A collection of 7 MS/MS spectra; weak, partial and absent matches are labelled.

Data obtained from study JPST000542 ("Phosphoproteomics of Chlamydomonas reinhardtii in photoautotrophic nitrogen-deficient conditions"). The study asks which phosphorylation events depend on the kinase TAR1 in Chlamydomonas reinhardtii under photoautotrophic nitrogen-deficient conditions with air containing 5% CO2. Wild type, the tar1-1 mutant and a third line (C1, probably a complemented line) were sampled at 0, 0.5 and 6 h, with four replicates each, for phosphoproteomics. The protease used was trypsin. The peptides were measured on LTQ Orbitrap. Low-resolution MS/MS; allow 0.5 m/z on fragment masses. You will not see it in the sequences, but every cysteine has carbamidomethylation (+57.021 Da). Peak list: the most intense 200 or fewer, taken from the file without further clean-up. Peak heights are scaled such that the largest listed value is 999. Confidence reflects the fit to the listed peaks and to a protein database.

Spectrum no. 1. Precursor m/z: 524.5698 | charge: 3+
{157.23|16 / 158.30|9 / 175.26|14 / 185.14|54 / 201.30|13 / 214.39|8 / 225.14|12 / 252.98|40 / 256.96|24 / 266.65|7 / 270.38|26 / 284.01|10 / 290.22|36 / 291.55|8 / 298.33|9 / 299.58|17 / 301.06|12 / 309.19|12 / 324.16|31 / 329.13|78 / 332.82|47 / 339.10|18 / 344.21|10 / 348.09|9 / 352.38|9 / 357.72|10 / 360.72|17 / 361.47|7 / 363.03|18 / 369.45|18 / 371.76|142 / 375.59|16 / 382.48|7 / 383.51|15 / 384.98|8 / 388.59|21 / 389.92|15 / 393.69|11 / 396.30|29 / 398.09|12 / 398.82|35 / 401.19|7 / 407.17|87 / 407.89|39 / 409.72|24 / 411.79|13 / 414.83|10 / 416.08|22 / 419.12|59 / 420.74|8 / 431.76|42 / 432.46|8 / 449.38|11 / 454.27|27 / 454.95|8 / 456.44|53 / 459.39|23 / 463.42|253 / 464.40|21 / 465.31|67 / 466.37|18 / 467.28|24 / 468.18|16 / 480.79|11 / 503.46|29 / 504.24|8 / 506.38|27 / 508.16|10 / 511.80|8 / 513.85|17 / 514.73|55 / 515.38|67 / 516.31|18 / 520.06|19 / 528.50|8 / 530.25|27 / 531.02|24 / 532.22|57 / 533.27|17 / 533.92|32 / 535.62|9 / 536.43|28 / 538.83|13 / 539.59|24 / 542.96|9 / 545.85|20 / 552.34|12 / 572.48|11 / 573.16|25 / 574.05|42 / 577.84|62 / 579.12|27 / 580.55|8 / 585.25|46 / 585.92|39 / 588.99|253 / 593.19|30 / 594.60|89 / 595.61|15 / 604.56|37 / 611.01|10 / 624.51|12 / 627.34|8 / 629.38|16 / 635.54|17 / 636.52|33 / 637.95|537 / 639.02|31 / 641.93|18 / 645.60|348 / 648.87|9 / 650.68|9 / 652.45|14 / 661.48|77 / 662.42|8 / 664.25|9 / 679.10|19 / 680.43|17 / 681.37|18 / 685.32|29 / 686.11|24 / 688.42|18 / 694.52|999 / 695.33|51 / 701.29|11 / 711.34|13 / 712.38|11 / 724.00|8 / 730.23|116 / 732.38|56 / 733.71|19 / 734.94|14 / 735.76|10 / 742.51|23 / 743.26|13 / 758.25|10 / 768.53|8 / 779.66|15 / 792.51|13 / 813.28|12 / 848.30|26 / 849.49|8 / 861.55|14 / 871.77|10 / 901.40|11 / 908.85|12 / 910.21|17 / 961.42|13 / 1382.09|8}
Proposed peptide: LAISEARS(+79.97)PAS(+79.97)PGR [high, 90%] or LAIS(+79.97)EARSPAS(+79.97)PGR [very low, 10%]
Localization is not certain.
Molecular formula: C59H104N20O26P2 | Matched intensity: 51% | Bonds covered: 8 of 13
Assigned peaks, assuming the first: y3 +PGR = 329.13, y6++ +PAS(+79.97) = 332.82, y7++ +S(+79.97) = 416.08, y10++ +EAR = 594.60, y11++ +S = 637.95, y12++ +I = 694.52, y12+++ = 463.42, y13++ +A = 730.23, b2 +LA = 185.14, b9++ = 503.46, y7-H2O++ = 407.17, y11-H3PO4++ = 588.99, y12-H3PO4++ = 645.60, b11-H3PO4++ = 573.16

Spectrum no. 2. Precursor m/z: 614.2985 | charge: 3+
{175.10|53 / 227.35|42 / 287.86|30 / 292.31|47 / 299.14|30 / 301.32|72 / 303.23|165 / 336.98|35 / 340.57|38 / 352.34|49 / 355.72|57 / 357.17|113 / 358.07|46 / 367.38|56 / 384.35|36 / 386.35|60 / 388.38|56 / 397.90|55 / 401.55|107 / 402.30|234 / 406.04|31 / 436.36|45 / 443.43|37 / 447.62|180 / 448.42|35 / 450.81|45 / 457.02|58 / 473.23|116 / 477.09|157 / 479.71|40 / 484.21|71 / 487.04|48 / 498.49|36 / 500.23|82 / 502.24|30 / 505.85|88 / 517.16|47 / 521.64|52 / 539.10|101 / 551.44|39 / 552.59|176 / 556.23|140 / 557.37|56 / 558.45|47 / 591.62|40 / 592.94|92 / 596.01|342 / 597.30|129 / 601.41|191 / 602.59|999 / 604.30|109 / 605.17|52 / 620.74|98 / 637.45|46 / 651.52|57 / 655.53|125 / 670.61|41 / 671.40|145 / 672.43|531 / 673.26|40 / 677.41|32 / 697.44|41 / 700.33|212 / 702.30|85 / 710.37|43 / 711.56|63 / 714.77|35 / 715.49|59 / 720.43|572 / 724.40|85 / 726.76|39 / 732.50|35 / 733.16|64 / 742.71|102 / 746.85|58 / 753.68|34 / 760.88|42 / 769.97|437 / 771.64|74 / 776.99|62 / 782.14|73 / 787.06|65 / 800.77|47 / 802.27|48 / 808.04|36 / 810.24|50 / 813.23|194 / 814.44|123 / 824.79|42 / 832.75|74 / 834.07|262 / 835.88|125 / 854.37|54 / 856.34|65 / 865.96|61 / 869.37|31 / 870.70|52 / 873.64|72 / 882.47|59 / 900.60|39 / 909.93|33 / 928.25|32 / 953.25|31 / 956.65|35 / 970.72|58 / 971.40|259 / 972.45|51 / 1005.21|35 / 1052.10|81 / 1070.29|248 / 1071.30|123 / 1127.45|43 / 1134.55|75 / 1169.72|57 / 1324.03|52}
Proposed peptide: S(+79.97)QSSTELSAVVAQAVQR [low, 55%] or SQS(+79.97)STELSAVVAQAVQR [very low, 35%] or SQSS(+79.97)TELSAVVAQAVQR [very low, 5%]
Localization is not certain.
Assigned peaks, assuming the first: y1 +R = 175.10, y2 +Q = 303.23, y3 +V = 402.30, y5 +QA = 601.41, y6 +A = 672.43, b6 = 700.33, b7 +L = 813.23, b9 +SA = 971.40, b12++ +VVA = 620.74, b14++ +QA = 720.43, b15++ +V = 769.97, b16++ +Q = 834.07, y10-H2O++ = 505.85, b14-H3PO4++ = 671.40, y4 or b5-H3PO4 = 473.23, y6 13C = 673.26

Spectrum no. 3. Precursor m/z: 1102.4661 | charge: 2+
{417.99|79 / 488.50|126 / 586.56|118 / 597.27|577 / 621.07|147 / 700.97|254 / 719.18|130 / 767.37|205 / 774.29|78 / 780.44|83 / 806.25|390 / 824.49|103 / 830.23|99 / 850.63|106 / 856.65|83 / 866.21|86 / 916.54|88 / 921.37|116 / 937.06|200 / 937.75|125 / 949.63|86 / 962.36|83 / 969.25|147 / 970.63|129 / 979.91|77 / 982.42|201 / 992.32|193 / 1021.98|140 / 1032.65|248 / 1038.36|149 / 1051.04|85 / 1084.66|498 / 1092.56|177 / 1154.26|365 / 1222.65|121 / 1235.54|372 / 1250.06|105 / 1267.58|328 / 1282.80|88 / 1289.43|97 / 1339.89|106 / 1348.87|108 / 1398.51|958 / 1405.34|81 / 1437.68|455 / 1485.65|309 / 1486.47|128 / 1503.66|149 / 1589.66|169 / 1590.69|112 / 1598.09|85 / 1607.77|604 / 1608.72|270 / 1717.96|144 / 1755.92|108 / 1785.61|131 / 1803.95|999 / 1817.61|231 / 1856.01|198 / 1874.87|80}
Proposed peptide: AEEAPVGLGLLGQYSS(+79.97)DESDS [moderate, 65%] or AEEAPVGLGLLGQYSSDES(+79.97)DS [very low, 30%]
Localization is not certain.
Assigned peaks, assuming the first: y6 = 719.18, y7 +S = 806.25, y8 +Y = 969.25, y10 +GQ = 1154.26, y11 +L = 1267.58, y13 +GL = 1437.68, y15 +GL = 1607.77, y17 +PV = 1803.95, y18 +A = 1874.87, b6 = 597.27, b8 +GL = 767.37, b9 +G = 824.49, b13 = 1235.54, b14 +Y = 1398.51, b15 +S = 1485.65, y6-H3PO4 = 621.07, y15-H2O = 1589.66, b11-H2O = 1032.65, b15 13C = 1486.47, y15-H2O 13C = 1590.69

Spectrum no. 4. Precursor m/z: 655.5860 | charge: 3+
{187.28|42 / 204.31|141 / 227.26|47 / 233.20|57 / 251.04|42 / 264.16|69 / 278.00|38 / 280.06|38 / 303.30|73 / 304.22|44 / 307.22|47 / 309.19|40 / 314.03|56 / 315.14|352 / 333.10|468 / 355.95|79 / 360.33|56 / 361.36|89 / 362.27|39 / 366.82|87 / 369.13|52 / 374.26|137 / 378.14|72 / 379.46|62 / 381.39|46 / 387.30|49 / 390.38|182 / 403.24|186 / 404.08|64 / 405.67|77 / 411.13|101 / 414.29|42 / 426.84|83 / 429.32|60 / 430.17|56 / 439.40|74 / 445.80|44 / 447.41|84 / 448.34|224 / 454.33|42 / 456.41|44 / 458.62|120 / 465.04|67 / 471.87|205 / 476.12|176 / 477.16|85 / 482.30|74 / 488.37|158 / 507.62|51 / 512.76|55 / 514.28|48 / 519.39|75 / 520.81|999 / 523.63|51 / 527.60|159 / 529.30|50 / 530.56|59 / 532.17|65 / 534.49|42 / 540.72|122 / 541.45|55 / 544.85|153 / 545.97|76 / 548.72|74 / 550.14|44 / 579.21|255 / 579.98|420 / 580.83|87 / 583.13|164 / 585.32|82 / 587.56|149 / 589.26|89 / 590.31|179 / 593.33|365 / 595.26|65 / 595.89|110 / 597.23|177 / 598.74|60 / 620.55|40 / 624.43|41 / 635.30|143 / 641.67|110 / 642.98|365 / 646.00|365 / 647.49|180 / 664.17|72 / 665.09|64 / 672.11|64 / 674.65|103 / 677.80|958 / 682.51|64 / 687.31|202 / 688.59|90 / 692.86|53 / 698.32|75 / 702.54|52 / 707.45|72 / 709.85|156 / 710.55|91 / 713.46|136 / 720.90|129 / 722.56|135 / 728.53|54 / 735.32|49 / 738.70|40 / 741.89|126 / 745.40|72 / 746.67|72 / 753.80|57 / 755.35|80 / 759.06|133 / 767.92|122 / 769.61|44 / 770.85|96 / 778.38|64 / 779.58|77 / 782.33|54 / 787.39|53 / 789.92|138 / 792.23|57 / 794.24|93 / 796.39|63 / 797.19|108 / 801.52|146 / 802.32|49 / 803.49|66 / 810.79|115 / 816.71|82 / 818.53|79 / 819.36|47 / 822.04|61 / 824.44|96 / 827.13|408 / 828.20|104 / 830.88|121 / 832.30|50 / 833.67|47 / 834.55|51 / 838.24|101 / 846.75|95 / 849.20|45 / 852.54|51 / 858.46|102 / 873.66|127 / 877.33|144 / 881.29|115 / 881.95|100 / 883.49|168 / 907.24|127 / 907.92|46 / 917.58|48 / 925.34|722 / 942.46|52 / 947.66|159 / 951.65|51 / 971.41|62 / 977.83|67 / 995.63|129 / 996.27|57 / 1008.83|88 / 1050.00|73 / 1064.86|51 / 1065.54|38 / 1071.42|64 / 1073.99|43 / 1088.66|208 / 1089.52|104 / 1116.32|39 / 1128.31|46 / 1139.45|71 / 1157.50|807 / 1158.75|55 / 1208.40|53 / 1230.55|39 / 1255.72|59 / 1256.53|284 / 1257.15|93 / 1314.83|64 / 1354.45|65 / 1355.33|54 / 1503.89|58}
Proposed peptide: LTGDS(+79.97)ELEYS(+79.97)VYDEGK [high, 85%] or LT(+79.97)GDSELEYS(+79.97)VYDEGK [very low, 15%]
Localization is not certain.
Molecular formula: C78H119N17O38P2 | Matched intensity: 34% | Bonds covered: 9 of 15 | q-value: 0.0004
Assigned peaks, assuming the first: y2 +GK = 204.31, y3 +E = 333.10, y4 +D = 448.34, y7 +S(+79.97)VY = 877.33, y8++ +Y = 520.81, y10++ +LE = 641.67, y12++ +S(+79.97)E = 789.92, b4 = 387.30, b7 +S(+79.97)EL = 796.39, b8 +E = 925.34, b9 +Y = 1088.66, b9++ = 544.85, b11 +S(+79.97)V = 1354.45, b11++ = 677.80, b13++ +YD = 816.71, b14++ +E = 881.29, y8-H3PO4 = 942.46, y8-H3PO4++ = 471.87, y14-H3PO4++ = 827.13, b10-H3PO4 = 1157.50, b10-H3PO4++ = 579.21, b11-H3PO4 = 1256.53, b13-H3PO4++ = 767.92, y9++ or b6-H3PO4 = 585.32, b12-H3PO4++ or y6 = 710.55, b9 13C = 1089.52, b11 13C = 1355.33

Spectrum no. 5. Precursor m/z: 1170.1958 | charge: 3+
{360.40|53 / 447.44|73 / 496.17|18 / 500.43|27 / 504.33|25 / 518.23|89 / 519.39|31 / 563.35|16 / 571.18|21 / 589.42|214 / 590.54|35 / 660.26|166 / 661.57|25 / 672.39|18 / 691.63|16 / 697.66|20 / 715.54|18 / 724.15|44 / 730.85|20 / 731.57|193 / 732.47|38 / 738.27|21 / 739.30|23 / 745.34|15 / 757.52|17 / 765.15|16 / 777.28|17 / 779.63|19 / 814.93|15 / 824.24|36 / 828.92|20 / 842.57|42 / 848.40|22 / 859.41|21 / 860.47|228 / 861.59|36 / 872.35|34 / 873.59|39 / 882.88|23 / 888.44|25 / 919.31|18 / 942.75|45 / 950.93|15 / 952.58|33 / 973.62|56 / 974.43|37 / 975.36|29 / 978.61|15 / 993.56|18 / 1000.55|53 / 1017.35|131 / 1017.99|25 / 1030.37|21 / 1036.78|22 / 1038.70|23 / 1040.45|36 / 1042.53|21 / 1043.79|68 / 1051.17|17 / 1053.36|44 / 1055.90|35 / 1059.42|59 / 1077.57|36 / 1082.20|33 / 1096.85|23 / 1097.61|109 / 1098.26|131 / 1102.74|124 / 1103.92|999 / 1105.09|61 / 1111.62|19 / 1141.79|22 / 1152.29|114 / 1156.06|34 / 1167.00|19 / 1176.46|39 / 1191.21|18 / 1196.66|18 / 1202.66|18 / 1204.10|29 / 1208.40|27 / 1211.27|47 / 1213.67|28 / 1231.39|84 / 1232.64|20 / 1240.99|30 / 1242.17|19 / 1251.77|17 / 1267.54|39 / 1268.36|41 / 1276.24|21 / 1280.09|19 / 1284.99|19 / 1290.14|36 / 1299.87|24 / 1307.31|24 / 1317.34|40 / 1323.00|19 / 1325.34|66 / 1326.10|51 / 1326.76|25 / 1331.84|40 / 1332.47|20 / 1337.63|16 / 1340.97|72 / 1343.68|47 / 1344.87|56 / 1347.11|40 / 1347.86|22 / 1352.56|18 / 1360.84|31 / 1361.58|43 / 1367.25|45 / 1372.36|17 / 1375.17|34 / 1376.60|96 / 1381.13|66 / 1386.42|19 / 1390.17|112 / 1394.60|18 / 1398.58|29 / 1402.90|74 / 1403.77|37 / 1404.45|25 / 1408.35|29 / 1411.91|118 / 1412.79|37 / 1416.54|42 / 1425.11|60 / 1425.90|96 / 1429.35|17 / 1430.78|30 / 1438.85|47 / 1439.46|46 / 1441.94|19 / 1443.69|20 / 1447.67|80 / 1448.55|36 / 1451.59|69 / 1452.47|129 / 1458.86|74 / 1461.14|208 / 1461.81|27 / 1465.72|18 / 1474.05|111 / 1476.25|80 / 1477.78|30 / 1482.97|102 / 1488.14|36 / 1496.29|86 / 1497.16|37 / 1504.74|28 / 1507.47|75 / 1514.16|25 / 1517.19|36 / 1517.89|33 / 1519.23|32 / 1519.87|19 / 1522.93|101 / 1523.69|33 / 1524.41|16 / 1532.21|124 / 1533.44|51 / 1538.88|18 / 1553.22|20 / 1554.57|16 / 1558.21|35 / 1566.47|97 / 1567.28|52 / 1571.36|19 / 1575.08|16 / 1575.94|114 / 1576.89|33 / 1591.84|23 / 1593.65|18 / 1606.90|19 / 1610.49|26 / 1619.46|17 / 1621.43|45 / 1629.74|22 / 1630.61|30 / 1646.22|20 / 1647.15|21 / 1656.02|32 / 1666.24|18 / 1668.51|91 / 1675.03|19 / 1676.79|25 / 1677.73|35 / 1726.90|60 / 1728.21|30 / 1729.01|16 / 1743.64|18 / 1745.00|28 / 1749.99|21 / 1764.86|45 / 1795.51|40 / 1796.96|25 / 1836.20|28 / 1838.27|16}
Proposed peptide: EAPPTPERPLAALSYAS(+79.97)SDDEEELEAAAASGQR [very low, 30%] or EAPPTPERPLAALS(+79.97)YASSDDEEELEAAAASGQR [very low, 25%] or EAPPTPERPLAALSY(+79.97)ASSDDEEELEAAAASGQR [very low, 20%] or EAPPTPERPLAALSYASS(+79.97)DDEEELEAAAASGQR [very low, 15%]
Localization is not certain.
Assigned peaks, assuming the first: y3 +GQR = 360.40, y4 +S = 447.44, y5 +A = 518.23, y6 +A = 589.42, y7 +A = 660.26, y8 +A = 731.57, y9 +E = 860.47, y10 +L = 973.62, y11 +E = 1102.74, y12 +E = 1231.39, y13 +E = 1360.84, y16 +SDD = 1677.73, y31+++ = 1103.92, b14 = 1430.78, b19++ = 1017.35, b27++ = 1461.14, b28++ +A = 1496.29, b24-H3PO4++ = 1276.24, b26-H3PO4++ = 1376.60, b27-H3PO4++ = 1411.91, b29-H3PO4++ = 1482.97, b29-H2O++ = 1522.93, b30-H2O++ = 1566.47, y5 13C = 519.39, y6 13C = 590.54, y8 13C = 732.47, y9 13C = 861.59, y10 13C = 974.43

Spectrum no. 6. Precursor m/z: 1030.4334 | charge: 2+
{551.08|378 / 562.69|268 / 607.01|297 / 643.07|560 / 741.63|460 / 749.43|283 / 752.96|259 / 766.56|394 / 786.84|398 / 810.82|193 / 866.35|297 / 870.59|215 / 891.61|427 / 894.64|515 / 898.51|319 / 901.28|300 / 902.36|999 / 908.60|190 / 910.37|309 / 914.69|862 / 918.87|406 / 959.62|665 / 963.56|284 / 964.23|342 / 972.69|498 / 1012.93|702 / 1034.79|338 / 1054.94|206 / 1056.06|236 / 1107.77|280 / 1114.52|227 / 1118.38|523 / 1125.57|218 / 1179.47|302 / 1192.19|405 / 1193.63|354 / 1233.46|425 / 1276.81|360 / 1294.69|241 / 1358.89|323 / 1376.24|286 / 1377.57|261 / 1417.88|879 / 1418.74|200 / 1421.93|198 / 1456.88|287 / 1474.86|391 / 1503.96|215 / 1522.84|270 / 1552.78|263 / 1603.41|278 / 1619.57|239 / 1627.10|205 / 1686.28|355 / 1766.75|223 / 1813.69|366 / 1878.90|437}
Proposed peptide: EQAEGAGPSTS(+79.97)AGAGGSAAEFK [moderate, 80%] or EQAEGAGPS(+79.97)TSAGAGGSAAEFK [very low, 10%] or EQAEGAGPST(+79.97)SAGAGGSAAEFK [very low, 10%]
Localization is not certain.
Assigned peaks, assuming the first: y8 = 766.56, y10 +GA = 894.64, y13 +TS(+79.97)A = 1233.46, y15 +PS = 1417.88, y16 +G = 1474.86, y20++ = 902.36, b14 = 1294.69, b20 = 1766.75, y8-NH3 = 749.43, y12-H3PO4 = 1034.79, y12-H2O = 1114.52, y16-H2O = 1456.88, y18-H3PO4++ = 752.96, b13-H3PO4 = 1125.57, y15 13C = 1418.74

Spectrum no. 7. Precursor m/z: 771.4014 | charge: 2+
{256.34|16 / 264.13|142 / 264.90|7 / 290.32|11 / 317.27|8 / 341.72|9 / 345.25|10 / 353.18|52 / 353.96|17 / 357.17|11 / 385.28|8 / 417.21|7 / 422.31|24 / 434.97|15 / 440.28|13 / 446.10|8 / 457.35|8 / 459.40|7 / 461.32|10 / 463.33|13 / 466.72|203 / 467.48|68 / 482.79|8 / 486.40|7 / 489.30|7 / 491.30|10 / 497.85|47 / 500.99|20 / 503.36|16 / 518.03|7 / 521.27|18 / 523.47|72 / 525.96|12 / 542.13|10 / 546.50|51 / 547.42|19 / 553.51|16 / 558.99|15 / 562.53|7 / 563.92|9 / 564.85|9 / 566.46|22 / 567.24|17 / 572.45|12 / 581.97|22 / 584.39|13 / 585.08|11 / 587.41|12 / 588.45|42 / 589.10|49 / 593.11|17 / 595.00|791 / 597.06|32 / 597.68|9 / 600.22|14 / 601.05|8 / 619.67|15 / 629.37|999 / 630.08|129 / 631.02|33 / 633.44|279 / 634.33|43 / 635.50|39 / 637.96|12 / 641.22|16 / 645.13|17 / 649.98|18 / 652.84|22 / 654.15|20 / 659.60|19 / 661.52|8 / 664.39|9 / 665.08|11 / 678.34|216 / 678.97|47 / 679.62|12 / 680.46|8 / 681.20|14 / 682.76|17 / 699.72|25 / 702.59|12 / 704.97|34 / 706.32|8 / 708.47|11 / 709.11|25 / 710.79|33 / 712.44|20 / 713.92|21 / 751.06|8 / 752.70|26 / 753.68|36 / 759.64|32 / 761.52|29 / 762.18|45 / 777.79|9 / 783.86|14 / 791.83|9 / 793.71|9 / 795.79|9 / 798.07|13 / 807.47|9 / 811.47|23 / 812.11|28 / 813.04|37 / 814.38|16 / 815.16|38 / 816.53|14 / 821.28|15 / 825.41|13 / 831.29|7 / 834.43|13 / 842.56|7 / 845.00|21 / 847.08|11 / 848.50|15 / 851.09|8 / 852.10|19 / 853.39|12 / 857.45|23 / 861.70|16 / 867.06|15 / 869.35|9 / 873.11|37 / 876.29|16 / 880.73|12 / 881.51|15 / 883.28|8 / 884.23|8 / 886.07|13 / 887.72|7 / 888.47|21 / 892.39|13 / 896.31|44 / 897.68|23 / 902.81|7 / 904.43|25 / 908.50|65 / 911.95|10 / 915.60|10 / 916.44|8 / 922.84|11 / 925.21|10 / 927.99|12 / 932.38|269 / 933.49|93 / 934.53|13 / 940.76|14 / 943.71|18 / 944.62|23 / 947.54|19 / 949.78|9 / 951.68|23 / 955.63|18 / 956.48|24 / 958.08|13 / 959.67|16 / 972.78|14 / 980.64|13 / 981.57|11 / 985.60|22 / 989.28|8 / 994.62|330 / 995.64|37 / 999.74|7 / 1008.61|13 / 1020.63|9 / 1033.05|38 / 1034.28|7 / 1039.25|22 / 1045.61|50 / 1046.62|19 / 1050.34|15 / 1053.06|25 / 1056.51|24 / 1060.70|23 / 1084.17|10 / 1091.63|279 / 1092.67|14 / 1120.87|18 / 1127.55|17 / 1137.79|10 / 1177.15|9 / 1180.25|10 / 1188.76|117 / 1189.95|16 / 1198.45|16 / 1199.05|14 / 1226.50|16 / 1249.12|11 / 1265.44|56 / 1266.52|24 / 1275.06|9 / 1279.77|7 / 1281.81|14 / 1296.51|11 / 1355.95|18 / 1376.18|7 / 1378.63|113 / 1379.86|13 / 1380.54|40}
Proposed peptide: SVS(+79.97)PPPPDLIAAAVK [very high, 99%]
Molecular formula: C67H113N16O23P | Matched intensity: 41% | Bonds covered: 6 of 14 | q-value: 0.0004
Assigned peaks: y9 = 897.68, y10 +P = 994.62, y10++ = 497.85, y11 +P = 1091.63, y11++ = 546.50, y12 +P = 1188.76, y12++ = 595.00, y13++ +S(+79.97) = 678.34, b8 = 857.45, y13-H3PO4++ = 629.37, b4-H3PO4 = 353.18, b10-H3PO4 = 985.60, b11-H3PO4 = 1056.51, y10 13C = 995.64, y11 13C = 1092.67, y12 13C = 1189.95